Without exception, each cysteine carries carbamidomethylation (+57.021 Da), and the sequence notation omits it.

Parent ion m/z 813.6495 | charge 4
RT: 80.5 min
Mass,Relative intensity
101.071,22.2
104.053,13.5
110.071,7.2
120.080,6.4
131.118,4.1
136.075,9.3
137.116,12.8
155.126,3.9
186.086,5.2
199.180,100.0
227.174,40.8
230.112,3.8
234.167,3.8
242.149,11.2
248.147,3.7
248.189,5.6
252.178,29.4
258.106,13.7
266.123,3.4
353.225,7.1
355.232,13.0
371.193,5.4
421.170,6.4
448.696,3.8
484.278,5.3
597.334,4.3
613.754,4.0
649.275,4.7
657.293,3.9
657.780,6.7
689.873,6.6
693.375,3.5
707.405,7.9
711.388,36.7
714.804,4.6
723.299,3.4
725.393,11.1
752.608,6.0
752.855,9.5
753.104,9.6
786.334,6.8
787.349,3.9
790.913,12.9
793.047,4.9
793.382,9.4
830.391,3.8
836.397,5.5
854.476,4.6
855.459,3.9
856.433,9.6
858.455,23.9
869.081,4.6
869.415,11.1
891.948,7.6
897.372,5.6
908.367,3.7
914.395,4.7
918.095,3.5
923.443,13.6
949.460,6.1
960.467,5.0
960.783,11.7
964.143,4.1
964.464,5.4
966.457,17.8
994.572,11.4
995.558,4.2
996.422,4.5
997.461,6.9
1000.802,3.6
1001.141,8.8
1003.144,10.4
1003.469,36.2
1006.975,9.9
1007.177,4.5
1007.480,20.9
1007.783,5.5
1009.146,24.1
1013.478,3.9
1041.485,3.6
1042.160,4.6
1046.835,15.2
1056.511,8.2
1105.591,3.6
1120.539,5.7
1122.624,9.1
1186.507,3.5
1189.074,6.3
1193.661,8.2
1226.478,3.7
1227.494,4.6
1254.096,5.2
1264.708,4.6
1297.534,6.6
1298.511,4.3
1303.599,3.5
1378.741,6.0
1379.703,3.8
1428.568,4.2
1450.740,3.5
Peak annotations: 101.071: Q immonium, 104.053: M immonium, 110.071: H immonium, 120.080: F immonium, 136.075: Y immonium, 199.180: a2, 227.174: b2, 484.278: b4, 597.334: y10++, 689.873: y12++, 725.393: y13++, 790.913: y14++, 793.047: y21+++, 793.382: y21+++ isotope, 836.397: b14++, 856.433: y15++, 869.081: y23+++, 869.415: y23+++ isotope, 891.948: y16++, 923.443: y24+++, 949.460: y17++, 964.464: b25+++, 966.457: y25+++, 1006.975: y18++, 1007.480: y18++ isotope, 1009.146: y26+++, 1046.835: y27+++, 1056.511: y19++, 1105.591: y9-NH3, 1120.539: y20++, 1189.074: y21++, 1378.741: y12
ID: ILQEYVEHQVDDAMMANAAQKFPFNTP(ox)K (45%); alternatively ILQEYVEHQVDDAMM(ox)ANAAQKFPFNTPK (25%); alternatively ILQEYVEHQVDDAMMANAAQKFP(ox)FNTPK (15%)
Positional isomers that this scan does not fully resolve.
Neutral mass: 3250.569 Da

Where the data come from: The material is from Homo sapiens. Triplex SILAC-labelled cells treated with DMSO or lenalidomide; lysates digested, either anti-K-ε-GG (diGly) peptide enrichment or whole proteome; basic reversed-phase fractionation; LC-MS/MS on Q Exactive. Sample conditions: extract: whole proteome; method: triplex SILAC (light/medium/heavy), basic reversed-phase fractionation, Q Exactive; silac mix: light lenalidomide 1 uM, medium lenalidomide 10 uM, heavy DMSO; fraction: 18. Digestion: trypsin. Ions fragmented via HCD.